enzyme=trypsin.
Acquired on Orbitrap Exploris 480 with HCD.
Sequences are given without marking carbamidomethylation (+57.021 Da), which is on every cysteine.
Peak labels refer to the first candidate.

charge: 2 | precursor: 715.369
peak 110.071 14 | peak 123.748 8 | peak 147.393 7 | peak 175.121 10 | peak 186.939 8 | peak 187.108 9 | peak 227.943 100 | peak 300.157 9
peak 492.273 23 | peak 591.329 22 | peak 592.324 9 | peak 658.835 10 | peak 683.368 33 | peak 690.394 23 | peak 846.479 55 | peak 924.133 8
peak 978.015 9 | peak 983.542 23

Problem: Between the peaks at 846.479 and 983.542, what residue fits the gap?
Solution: The match is histidine (H): gap 137.063, residue mass 137.059.

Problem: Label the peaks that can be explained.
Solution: y8 846.479 | p-CH4SO^2 683.368 | y9^2 492.273 | y9 983.542 | y6 690.394 | y5 591.329 | Imm-H 110.071 | y12^2 658.835 | y1 175.121 | b3 300.157

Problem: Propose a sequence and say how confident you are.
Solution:
- IDAM(+15.99)HGVVGPYVR (confidence 0.99)